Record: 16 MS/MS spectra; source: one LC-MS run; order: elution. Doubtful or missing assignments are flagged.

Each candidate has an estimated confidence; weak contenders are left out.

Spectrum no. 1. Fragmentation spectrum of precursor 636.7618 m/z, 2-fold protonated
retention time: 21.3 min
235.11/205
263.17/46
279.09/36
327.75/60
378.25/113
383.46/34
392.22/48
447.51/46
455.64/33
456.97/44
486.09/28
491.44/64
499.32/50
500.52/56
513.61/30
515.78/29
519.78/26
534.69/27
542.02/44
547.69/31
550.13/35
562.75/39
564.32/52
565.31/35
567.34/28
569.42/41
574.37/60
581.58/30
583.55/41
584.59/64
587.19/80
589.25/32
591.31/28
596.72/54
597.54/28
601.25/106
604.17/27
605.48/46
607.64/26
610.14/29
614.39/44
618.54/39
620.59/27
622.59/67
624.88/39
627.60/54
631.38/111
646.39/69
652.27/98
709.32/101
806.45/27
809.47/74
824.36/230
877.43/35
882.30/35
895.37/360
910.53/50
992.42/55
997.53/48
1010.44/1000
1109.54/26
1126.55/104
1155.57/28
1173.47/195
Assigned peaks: 1010.44 -> y(8), 895.37 -> y(7), 824.36 -> y(6), 235.11 -> a(2), 1173.47 -> y(9), 378.25 -> b(3), 709.32 -> y(5), 587.19 -> y(9)++, 992.42 -> y(8)-H2O, 564.32 -> b(5), 263.17 -> b(2), 877.43 -> y(7)-H2O, 1155.57 -> y(9)-H2O, 806.45 -> y(6)-H2O
Likeliest peptide: VYDADSC[Carbamidomethyl]TE[Carbamidomethyl]R
Conf.: uncertain
Runners-up: VYDAD[Carbamidomethyl]SC[Carbamidomethyl]TER (outside chance)
Measured neutral mass: 1271.509 Da

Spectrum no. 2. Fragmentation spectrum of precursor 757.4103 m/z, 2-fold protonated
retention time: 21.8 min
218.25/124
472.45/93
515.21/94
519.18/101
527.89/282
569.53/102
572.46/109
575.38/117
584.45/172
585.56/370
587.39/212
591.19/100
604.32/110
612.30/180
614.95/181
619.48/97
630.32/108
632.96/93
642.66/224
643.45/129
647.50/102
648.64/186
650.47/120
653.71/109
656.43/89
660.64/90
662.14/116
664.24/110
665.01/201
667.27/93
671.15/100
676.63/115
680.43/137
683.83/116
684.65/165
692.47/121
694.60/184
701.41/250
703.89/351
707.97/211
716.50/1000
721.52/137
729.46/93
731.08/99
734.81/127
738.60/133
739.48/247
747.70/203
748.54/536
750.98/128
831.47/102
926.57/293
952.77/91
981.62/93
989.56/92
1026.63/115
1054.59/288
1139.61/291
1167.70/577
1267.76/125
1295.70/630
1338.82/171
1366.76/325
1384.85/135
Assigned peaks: 1295.70 -> b(11), 1167.70 -> b(10), 585.56 -> y(10)++, 1366.76 -> b(12), 926.57 -> y(8) or b(8), 1054.59 -> b(9), 701.41 -> y(6), 587.39 -> b(5) or y(5), 1338.82 -> a(12), 1267.76 -> a(11), 218.25 -> y(2), 1026.63 -> a(9), 656.43 -> a(6)
Likeliest peptide: LTESRPQNQLQAK via the M+1 peak
Conf.: secure
Mods: none
Bonds covered: 6 of 12
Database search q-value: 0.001
Measured neutral mass: 1512.806 Da (M+1 peak)

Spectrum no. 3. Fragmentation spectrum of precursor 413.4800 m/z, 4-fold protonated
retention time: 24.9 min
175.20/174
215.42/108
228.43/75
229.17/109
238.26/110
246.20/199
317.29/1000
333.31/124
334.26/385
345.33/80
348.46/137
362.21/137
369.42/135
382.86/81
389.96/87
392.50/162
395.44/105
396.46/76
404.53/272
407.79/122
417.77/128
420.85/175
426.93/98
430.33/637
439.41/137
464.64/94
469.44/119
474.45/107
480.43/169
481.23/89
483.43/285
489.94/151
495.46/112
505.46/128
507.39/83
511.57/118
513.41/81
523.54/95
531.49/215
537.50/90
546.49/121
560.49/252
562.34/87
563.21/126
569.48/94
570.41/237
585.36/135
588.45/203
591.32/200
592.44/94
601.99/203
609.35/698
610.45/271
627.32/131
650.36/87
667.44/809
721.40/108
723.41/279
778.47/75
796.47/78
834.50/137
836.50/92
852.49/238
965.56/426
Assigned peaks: 317.29 -> y(3), 667.44 -> b(13)++, 430.33 -> y(4), 965.56 -> b(9), 483.43 -> b(9)++, 723.41 -> b(7), 560.49 -> b(11)++, 570.41 -> y(6)-H2O, 531.49 -> y(5), 588.45 -> y(6), 601.99 -> b(12)-H2O++, 246.20 -> y(2), 175.20 -> y(1), 362.21 -> b(7)++ or b(4)-NH3, 407.79 -> y(8)++ or b(12)+++, 229.17 -> y(2)-NH3, 474.45 -> b(9)-H2O++, 836.50 -> b(8), 507.39 -> b(5), 796.47 -> y(8)-H2O
Likeliest peptide: LGAHKTDIEPGTLAAR via the M+1 peak
Conf.: secure
Mods: none
Bonds covered: 10 of 15
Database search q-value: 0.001
Measured neutral mass: 1649.891 Da (M+1 peak)

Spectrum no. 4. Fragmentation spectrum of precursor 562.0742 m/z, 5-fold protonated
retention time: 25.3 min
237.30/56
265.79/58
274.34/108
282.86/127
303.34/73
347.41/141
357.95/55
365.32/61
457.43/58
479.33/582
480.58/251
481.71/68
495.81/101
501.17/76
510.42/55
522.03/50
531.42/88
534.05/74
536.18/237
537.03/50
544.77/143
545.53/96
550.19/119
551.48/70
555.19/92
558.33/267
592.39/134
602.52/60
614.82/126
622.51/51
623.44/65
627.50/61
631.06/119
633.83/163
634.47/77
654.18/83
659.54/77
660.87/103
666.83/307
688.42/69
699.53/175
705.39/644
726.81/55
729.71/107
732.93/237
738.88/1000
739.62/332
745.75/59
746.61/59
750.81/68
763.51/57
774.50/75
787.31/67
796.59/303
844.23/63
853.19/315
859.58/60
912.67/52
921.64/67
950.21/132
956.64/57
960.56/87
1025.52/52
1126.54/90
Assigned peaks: 738.88 -> y(20)+++, 705.39 -> y(19)+++, 479.33 -> b(4), 853.19 -> y(15)++, 666.83 -> y(18)+++, 796.59 -> y(14)++, 558.33 -> prec-H2O^5, 633.83 -> y(17)+++, 544.77 -> y(9)++, 347.41 -> b(6)++, 592.39 -> b(5), 950.21 -> y(17)++, 614.82 -> y(16)+++, 631.06 -> y(11)++, 531.42 -> y(4), 960.56 -> y(8), 659.54 -> y(5), 774.50 -> y(6), 303.34 -> y(2), 551.48 -> b(10)++, 688.42 -> y(12)++, 921.64 -> y(16)++, 365.32 -> b(3), 602.52 -> y(10)++, 859.58 -> b(16)++, 745.75 -> y(13)++, 237.30 -> b(2)
Likeliest peptide: HVQNITDVGHLTDDGDQGEDKVEKR via the M+1 peak
Conf.: secure
Mods: none
Bonds covered: 20 of 24
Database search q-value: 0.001
Measured neutral mass: 2805.335 Da (M+1 peak)

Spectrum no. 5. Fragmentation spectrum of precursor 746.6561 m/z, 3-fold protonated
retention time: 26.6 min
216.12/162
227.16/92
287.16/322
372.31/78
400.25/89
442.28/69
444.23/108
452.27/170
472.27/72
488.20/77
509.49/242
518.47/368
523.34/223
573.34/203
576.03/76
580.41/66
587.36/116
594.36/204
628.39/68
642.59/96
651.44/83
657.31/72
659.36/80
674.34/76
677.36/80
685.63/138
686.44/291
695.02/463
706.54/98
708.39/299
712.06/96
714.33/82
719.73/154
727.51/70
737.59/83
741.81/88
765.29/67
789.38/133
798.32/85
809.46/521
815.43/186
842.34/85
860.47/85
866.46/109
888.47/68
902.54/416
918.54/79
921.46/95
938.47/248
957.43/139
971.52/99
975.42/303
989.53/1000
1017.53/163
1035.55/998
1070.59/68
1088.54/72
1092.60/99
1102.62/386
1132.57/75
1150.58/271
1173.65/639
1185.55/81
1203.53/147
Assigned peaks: 1035.55 -> y(9), 809.46 -> y(7), 518.47 -> y(9)++, 975.42 -> b(10) or b(19)++, 708.39 -> y(6), 1150.58 -> y(10), 938.47 -> y(8), 523.34 -> y(4), 594.36 -> y(5), 452.27 -> y(3), 1017.53 -> y(9)-H2O, 1203.53 -> b(12), 957.43 -> b(10)-H2O, 789.38 -> b(8), 444.23 -> b(5), 706.54 -> b(14)-H2O++, 921.46 -> y(8)-NH3, 860.47 -> b(9), 842.34 -> b(9)-H2O, 1185.55 -> b(12)-H2O, 488.20 -> b(10)++, 674.34 -> b(7), 576.03 -> y(10)++, 1132.57 -> y(10)-H2O, 657.31 -> b(7)-NH3, 1088.54 -> b(11)
Likeliest peptide: [Carbamidomethyl]-GGSNATEDADIDPETNAAYNR
Conf.: uncertain
Runners-up: GGSNATE[Carbamidomethyl]DADIDPETNAAYNR (outside chance)
Measured neutral mass: 2236.946 Da

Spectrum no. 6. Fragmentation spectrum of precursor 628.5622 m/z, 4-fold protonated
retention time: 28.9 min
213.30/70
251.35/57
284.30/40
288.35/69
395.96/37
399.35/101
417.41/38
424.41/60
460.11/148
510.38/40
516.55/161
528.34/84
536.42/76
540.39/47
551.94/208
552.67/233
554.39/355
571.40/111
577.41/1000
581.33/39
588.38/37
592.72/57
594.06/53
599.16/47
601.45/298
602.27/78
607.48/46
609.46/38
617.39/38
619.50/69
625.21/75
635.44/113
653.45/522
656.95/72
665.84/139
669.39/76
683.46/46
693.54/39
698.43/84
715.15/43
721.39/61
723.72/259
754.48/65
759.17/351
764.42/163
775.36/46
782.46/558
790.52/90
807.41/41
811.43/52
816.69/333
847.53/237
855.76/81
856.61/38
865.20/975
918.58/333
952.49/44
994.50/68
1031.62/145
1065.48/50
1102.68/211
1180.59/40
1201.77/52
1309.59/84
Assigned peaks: 577.41 -> y(16)+++, 865.20 -> y(16)++, 782.46 -> b(7), 653.45 -> y(5) or b(6), 554.39 -> y(4), 759.17 -> y(14)++, 918.58 -> y(8), 816.69 -> y(15)++, 601.45 -> y(11)++, 723.72 -> y(13)++, 847.53 -> y(7), 1102.68 -> y(10), 551.94 -> y(10)++, 764.42 -> b(7)-H2O, 516.55 -> y(9)++, 460.11 -> y(8)++, 1031.62 -> y(9), 665.84 -> y(12)++, 635.44 -> b(6)-H2O or y(5)-H2O, 399.35 -> y(3)-H2O, 790.52 -> y(6), 1309.59 -> b(12), 656.95 -> y(12)-H2O++, 288.35 -> y(2), 994.50 -> b(9), 424.41 -> y(7)++, 251.35 -> b(2), 1201.77 -> y(11), 1065.48 -> b(10), 1180.59 -> b(11), 417.41 -> y(3)
Likeliest peptide: IHTSDVEPDADEVAIAGHVHEIR via the M+1 peak
Conf.: secure
Mods: none
Bonds covered: 15 of 22
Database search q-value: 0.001
Measured neutral mass: 2510.220 Da (M+1 peak)

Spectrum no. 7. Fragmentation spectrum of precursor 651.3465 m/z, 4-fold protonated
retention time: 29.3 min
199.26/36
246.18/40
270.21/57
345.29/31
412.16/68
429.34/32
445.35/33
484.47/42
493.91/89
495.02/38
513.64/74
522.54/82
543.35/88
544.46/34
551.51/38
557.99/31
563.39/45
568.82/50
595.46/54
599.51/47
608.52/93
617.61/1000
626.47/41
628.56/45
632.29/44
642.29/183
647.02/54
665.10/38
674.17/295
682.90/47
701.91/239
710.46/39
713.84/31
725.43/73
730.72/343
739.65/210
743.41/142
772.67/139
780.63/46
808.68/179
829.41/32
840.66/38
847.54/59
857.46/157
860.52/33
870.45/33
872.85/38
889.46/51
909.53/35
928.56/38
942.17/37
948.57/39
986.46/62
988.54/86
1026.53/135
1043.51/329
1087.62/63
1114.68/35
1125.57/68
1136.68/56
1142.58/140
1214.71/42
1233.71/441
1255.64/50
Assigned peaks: 617.61 -> y(11)++, 1233.71 -> y(11), 730.72 -> y(13)++, 1043.51 -> b(10), 674.17 -> y(12)++, 642.29 -> b(6), 808.68 -> y(15)++, 857.46 -> b(8), 743.41 -> b(7), 1142.58 -> b(11), 1026.53 -> b(10)-NH3, 493.91 -> b(9)++, 543.35 -> b(5), 522.54 -> b(10)++, 1125.57 -> b(11)-NH3, 1087.62 -> y(20)++, 986.46 -> b(9), 847.54 -> y(7), 1136.68 -> y(10), 595.46 -> y(5), 1255.64 -> b(12), 568.82 -> y(10)++, 628.56 -> b(12)++, 246.18 -> y(2), 948.57 -> y(8), 710.46 -> y(6), 544.46 -> b(5) iso1, 429.34 -> b(8)++, 345.29 -> y(3)
Likeliest peptide: VDRGDVTNEGVLLPSTTHDHLVVK via the M+1 peak
Conf.: secure
Mods: none
Bonds covered: 17 of 23
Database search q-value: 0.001
Measured neutral mass: 2601.357 Da (M+1 peak)

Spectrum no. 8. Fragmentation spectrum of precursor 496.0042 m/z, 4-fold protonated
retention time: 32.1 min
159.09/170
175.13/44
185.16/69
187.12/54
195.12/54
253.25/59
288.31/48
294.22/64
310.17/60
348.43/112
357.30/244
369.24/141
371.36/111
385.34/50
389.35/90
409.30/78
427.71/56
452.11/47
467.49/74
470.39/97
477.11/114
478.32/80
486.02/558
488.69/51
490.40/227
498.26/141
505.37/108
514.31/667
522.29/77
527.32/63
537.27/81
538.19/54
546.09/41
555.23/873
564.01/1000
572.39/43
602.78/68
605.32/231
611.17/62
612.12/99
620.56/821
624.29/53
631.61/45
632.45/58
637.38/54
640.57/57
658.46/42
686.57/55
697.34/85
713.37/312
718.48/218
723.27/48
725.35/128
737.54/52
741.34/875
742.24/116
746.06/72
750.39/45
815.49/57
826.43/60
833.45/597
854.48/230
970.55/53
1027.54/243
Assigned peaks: 564.01 -> y(10)++, 741.34 -> b(6), 555.23 -> b(5), 620.56 -> y(11)++, 514.31 -> y(9)++, 833.45 -> y(7), 486.02 -> y(8)++, 713.37 -> y(12)++, 1027.54 -> y(9), 605.32 -> y(5), 854.48 -> b(7), 490.40 -> y(4), 718.48 -> y(6), 159.09 -> immonium W, 498.26 -> b(4), 369.24 -> b(3), 742.24 -> b(6) iso1, 371.36 -> b(6)++ or y(3)-H2O, 505.37 -> y(9)-H2O++, 389.35 -> y(3), 537.27 -> b(5)-H2O, 746.06 -> b(13)++, 185.16 -> b(3)++, 527.32 -> a(5), 826.43 -> a(7), 815.49 -> y(7)-H2O, 427.71 -> b(7)++, 195.12 -> y(3)++, 970.55 -> y(8), 288.31 -> y(2), 723.27 -> b(6)-H2O, 175.13 -> y(1)
Likeliest peptide: RPDEGWLVGHDIDTTLR via the M+1 peak
Conf.: secure
Mods: none
Bonds covered: 14 of 16
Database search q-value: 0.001
Measured neutral mass: 1979.988 Da (M+1 peak)

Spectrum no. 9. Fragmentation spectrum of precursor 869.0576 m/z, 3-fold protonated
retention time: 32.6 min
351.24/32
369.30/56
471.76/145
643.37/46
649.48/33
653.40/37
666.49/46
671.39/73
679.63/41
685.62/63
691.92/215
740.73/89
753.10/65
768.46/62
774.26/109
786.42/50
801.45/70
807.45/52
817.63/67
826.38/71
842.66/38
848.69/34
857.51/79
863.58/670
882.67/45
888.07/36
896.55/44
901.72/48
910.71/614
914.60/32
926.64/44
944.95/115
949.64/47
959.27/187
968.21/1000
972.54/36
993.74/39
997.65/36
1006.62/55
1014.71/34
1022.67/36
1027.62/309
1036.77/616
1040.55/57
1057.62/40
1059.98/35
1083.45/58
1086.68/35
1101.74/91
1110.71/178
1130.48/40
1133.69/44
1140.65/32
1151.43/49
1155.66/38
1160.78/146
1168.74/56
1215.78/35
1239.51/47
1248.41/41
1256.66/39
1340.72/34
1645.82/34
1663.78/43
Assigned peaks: 968.21 -> y(16)++, 1036.77 -> y(17)++, 910.71 -> y(15)++, 1027.62 -> y(17)-H2O++, 959.27 -> y(16)-H2O++ or y(16)-NH3++, 1160.78 -> y(19)++, 471.76 -> y(7)++, 774.26 -> y(19)+++, 740.73 -> y(18)+++, 671.39 -> b(6), 817.63 -> y(13)++, 753.10 -> y(12)++, 1083.45 -> b(10)-H2O, 1040.55 -> y(8)-NH3, 786.42 -> b(7), 1663.78 -> b(15), 1248.41 -> b(11), 1057.62 -> y(8), 1256.66 -> y(10), 653.40 -> b(6)-H2O, 972.54 -> b(9)
Likeliest peptide: EGVTFHN[Deamidated]GEEFTAQDFEATYRR
Conf.: probable
Mods: deamidation on N7
Bonds covered: 11 of 21
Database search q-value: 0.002
Measured neutral mass: 2604.151 Da

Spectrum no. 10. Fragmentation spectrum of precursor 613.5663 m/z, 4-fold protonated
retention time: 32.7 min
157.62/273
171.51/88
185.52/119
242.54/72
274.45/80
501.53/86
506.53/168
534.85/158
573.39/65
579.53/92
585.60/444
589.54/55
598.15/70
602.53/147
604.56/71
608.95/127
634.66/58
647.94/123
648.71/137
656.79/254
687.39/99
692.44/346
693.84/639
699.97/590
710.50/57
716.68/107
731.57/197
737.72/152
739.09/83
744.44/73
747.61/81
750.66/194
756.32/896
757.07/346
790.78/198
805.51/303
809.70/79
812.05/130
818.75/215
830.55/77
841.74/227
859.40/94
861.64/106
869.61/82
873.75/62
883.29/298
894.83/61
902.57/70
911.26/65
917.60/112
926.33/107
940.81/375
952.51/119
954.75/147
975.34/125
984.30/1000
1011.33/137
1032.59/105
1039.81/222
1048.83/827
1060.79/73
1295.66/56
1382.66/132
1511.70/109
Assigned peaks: 984.30 -> y(17)++, 756.32 -> y(20)+++, 1048.83 -> y(18)++, 585.60 -> y(5), 940.81 -> y(16)++, 883.29 -> y(15)++, 818.75 -> y(14)++ or b(15)++, 608.95 -> prec-H2O++++, 926.33 -> b(9)-H2O, 501.53 -> y(9)++, 902.57 -> y(8)
Likeliest peptide: ALGLESDEEIVHRVSDDPEIVK via the M+1 peak
Conf.: secure
Mods: none
Bonds covered: 8 of 21
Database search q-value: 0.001
Measured neutral mass: 2450.236 Da (M+1 peak)

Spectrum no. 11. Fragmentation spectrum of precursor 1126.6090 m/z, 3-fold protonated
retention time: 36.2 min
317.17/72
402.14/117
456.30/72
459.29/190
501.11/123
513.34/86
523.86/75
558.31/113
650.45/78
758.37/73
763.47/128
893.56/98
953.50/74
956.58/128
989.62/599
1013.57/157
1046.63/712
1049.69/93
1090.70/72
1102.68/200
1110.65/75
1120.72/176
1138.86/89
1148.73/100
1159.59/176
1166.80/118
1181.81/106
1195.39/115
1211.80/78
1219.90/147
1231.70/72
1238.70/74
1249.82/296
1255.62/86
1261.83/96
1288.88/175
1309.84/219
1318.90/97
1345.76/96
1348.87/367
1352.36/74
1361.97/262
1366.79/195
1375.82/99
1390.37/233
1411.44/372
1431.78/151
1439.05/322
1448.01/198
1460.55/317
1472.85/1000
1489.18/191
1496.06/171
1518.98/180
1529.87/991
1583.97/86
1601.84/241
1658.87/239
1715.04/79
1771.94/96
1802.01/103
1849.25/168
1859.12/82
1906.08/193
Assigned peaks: 1472.85 -> y(14), 989.62 -> y(9), 1348.87 -> b(13)-H2O, 1460.55 -> y(27)++, 1601.84 -> y(15), 1102.68 -> y(10), 1366.79 -> b(13), 1906.08 -> b(18), 459.29 -> b(5), 1120.72 -> prec-H2O+++, 1288.88 -> y(12), 1496.06 -> y(28)++, 1013.57 -> b(10), 763.47 -> y(7), 1195.39 -> b(23)++, 558.31 -> b(6), 1802.01 -> y(17), 1375.82 -> y(13), 1138.86 -> b(22)++, 1715.04 -> y(16), 650.45 -> y(6), 1110.65 -> b(11), 953.50 -> b(18)++, 1238.70 -> b(12), 1352.36 -> y(25)-H2O++, 758.37 -> b(8), 317.17 -> b(3), 1231.70 -> y(11)
Likeliest peptide: [Carbamidomethyl]-SGDAAVVTVRPQKPLSIEPSGEIPELGSFAIR
Conf.: uncertain
Runners-up: SGD[Carbamidomethyl]AAVVTVRPQKPLSIEPSGEIPELGSFAIR (outside chance)
Measured neutral mass: 3376.805 Da

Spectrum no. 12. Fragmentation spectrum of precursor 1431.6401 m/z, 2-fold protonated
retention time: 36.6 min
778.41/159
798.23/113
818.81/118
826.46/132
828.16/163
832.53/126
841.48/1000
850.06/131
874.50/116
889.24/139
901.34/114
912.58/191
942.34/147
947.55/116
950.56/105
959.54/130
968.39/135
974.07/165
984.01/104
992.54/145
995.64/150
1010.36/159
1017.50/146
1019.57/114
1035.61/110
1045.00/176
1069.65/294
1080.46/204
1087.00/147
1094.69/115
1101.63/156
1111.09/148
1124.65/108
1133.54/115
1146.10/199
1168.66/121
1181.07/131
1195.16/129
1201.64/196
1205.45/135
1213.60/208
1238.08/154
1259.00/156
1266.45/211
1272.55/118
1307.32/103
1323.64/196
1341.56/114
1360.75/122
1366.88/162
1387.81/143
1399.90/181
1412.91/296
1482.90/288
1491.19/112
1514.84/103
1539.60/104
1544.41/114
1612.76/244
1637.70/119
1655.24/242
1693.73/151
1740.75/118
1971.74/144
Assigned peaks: 841.48 -> y(7), 1069.65 -> y(9), 1612.76 -> y(14), 1366.88 -> y(25)++, 1693.73 -> b(16), 1360.75 -> b(13)-H2O, 1168.66 -> y(10), 1124.65 -> y(19)++
Likeliest peptide: EAAVDAGYLTEEEADEVLDPEAMTHR via the M+1 peak
Conf.: favoured
Measured neutral mass: 2861.266 Da (M+1 peak)

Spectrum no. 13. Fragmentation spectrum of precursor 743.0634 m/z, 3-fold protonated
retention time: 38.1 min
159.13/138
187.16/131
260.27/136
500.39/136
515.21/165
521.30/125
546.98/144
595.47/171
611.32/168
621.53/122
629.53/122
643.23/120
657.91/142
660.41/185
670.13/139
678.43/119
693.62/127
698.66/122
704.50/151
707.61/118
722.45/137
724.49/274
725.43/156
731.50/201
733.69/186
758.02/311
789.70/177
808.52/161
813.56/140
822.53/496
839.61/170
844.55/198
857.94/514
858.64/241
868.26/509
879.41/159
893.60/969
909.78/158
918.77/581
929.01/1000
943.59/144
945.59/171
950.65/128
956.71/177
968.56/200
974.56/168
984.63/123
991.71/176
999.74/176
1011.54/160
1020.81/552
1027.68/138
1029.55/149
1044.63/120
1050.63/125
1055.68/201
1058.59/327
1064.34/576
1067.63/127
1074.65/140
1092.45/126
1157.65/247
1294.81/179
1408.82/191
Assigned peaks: 918.77 -> y(18)++, 1064.34 -> y(21)++, 1020.81 -> y(20)++, 868.26 -> y(17)++, 1058.59 -> y(10), 1157.65 -> y(11), 731.50 -> y(7), 844.55 -> y(8), 1408.82 -> y(13), 660.41 -> y(6), 1294.81 -> y(12), 839.61 -> y(16)++, 943.59 -> y(9), 159.13 -> a(2), 260.27 -> y(2), 187.16 -> b(2)
Likeliest peptide: VSGFTGVAVNHVDVLAGLDDLK via the M+1 peak
Conf.: secure
Mods: none
Bonds covered: 14 of 21
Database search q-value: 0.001
Measured neutral mass: 2226.168 Da (M+1 peak)

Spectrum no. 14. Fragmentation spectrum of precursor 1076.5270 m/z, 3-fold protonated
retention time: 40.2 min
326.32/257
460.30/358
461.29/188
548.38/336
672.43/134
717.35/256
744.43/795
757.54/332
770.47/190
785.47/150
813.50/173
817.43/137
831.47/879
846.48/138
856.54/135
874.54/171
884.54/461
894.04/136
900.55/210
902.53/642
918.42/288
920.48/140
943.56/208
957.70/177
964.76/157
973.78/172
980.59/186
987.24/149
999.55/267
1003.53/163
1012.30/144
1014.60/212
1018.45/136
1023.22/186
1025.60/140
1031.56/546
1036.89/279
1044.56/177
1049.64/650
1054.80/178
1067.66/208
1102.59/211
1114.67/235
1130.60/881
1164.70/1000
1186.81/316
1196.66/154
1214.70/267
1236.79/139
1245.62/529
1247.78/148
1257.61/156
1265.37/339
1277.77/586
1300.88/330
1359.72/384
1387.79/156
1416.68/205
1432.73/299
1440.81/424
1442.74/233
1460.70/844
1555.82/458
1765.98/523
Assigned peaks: 1164.70 -> y(12), 1130.60 -> b(10), 831.47 -> y(9), 1460.70 -> b(13), 744.43 -> y(8), 1049.64 -> y(11), 902.53 -> y(10), 1277.77 -> y(13), 1031.56 -> b(9) or b(18)++, 1245.62 -> b(11), 1765.98 -> y(17), 884.54 -> b(16)-H2O++ or y(10)-H2O, 1555.82 -> y(15), 1440.81 -> y(14), 1359.72 -> b(12), 548.38 -> y(6), 1432.73 -> a(13) or y(27)-H2O++, 918.42 -> b(8), 1442.74 -> b(13)-H2O, 1014.60 -> b(9)-NH3, 1102.59 -> a(10), 900.55 -> b(8)-H2O, 461.29 -> y(5), 813.50 -> y(9)-H2O, 874.54 -> y(17)-H2O++, 1003.53 -> a(9), 817.43 -> b(7)
Likeliest peptide: MDPTRDTTLVDNTPIDYLDFASPVSGLGSK via the M+2 peak
Conf.: secure
Mods: none
Bonds covered: 16 of 29
Measured neutral mass: 3226.559 Da (M+2 peak)

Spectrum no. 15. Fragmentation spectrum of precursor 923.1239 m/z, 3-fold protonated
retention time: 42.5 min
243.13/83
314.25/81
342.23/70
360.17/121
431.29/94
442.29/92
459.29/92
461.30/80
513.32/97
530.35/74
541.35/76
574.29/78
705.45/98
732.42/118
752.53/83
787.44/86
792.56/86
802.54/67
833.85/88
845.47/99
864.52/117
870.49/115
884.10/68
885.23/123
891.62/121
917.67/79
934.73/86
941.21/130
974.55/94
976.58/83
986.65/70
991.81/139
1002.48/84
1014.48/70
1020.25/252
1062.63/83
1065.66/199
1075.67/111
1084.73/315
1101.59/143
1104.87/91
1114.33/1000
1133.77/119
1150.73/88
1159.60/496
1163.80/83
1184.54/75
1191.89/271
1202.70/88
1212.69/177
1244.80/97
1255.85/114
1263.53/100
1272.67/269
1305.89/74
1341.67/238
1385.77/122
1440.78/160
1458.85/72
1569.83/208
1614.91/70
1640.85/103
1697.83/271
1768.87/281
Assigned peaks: 1114.33 -> y(20)++, 1768.87 -> y(16), 1697.83 -> y(15), 1341.67 -> y(11), 1569.83 -> y(13), 1065.66 -> y(9) or y(19)++, 1212.69 -> y(10), 1440.78 -> y(12), 885.23 -> y(16)++, 1640.85 -> y(14), 1263.53 -> y(24)++, 513.32 -> a(6), 442.29 -> b(5), 934.73 -> y(17)++, 1163.80 -> y(21)++, 243.13 -> b(2), 976.58 -> y(8)-H2O, 314.25 -> b(3), 541.35 -> b(6)
Likeliest peptide: LEAAGVPFDVAGAEVEFAEAFRAD[Carbamidomethyl]TK
Conf.: uncertain
Runners-up: LEAAGVPFDVAGAEVEFAE[Carbamidomethyl]AFRADTK (outside chance)
Measured neutral mass: 2766.350 Da

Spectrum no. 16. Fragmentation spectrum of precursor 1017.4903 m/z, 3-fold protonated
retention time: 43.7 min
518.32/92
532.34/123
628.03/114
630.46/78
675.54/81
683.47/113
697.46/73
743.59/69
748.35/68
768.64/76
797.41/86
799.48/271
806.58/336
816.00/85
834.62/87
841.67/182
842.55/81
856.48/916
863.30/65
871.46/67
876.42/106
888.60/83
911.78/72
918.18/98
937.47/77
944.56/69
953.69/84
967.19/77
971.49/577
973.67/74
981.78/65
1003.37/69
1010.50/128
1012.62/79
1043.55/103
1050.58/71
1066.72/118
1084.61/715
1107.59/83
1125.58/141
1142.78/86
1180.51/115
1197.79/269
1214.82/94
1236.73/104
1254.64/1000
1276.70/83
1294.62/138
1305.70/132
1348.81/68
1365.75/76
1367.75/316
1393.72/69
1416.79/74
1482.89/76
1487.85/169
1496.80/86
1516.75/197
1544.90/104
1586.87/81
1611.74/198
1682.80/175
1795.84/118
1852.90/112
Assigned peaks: 1254.64 -> y(12) or b(10), 856.48 -> y(8), 1084.61 -> y(10), 971.49 -> y(9), 806.58 -> b(13)++, 1367.75 -> y(13), 799.48 -> y(7), 1197.79 -> y(11), 1611.74 -> b(13), 1682.80 -> b(14), 1125.58 -> b(9), 1010.50 -> b(8), 532.34 -> y(4), 1795.84 -> b(15), 628.03 -> b(10)++ or y(12)++, 1852.90 -> b(16), 1236.73 -> y(12)-H2O, 918.18 -> b(16)-H2O++, 1496.80 -> b(12), 797.41 -> b(13)-H2O++, 1142.78 -> y(21)-H2O++, 1107.59 -> b(9)-H2O, 675.54 -> y(13)-H2O++ or b(11)-H2O++, 768.64 -> y(15)-H2O++, 911.78 -> y(24)+++, 944.56 -> y(25)+++, 748.35 -> b(6)
Likeliest peptide: FAVNC[Carbamidomethyl]RFDDEIEDALGILDGPAVELDR via the M+1 peak
Conf.: secure
Mods: carbamidomethylation on C5
Bonds covered: 15 of 26
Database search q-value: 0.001
Measured neutral mass: 3049.449 Da (M+1 peak)

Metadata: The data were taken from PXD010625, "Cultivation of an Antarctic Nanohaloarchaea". Recorded for this sample: run type: fraction series; organism: Candidatus Nanohaloarchaeum antarcticus with Halorubrum lacusprofundi (enrichment co-culture); material: cells (whole cell protein extract); extract: SDS-PAGE gel slice, in-gel trypsin digest; fraction: gel slice 52-95 kDa. The enzyme used for digestion was trypsin. MS/MS acquired on Orbitrap Fusion Lumos. Expect fragment mass errors of up to 0.5 m/z.